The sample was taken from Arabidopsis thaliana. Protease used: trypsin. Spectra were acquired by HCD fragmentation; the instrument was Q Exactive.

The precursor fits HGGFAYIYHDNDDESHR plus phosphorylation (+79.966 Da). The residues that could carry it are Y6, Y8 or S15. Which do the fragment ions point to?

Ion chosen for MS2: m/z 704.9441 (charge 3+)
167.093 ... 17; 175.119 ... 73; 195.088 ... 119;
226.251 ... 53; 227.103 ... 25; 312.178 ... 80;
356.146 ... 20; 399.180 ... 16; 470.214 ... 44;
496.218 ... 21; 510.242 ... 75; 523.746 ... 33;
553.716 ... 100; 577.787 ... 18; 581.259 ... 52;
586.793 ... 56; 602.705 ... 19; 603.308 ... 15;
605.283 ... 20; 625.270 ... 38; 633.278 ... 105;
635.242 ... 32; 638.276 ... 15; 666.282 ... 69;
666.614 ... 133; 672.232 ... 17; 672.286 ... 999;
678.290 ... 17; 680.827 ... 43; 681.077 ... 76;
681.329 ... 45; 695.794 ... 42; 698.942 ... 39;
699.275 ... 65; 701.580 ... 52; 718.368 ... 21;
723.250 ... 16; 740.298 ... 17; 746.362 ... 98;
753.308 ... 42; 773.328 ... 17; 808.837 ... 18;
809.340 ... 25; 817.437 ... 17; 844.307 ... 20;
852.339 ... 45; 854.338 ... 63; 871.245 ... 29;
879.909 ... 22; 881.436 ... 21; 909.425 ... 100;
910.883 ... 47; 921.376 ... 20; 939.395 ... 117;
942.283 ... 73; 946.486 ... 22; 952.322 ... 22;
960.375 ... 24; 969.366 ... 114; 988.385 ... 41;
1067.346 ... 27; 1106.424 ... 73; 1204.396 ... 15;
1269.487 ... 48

The modification is placed on S15, which gives HGGFAYIYHDNDDES(+79.97)HR. S15 accounts for b10++ at 581.259, b13++ at 753.308 and b8 at 909.425, which Y8 cannot do. It is S15, and not Y6, that fits b6 at 633.278, b7 at 746.362 and b8 at 909.425.

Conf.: confident
Annotation: 672.286 [parent-H3PO4+++], 195.088 [b2], 939.395 [y16-H3PO4++], 969.366 [y8-H3PO4], 633.278 [b6], 553.716 [y9-H3PO4++], 909.425 [b8], 746.362 [b7], 312.178 [y2], 510.242 [y4-H3PO4], 1106.424 [y9-H3PO4], 175.119 [y1], 699.275 [parent-NH3+++], 854.338 [y7-H3PO4], 581.259 [b10++], 1269.487 [y10-H3PO4], 910.883 [y15-H3PO4++], 852.339 [b15-H3PO4++], 470.214 [b5], 753.308 [b13++], 695.794 [b12++], 988.385 [y16++], 698.942 [parent-H2O+++], 625.270 [y5-H3PO4], 523.746 [b9++], 635.242 [y10-H3PO4++], 1067.346 [y8], 952.322 [y7], 718.368 [a7], 881.436 [a8], 605.283 [a6], 602.705 [y9++], 167.093 [a2], 773.328 [y12-H3PO4++], 740.298 [y6-H3PO4], 399.180 [b4], 723.250 [y5], 1204.396 [y9], 638.276 [b11++]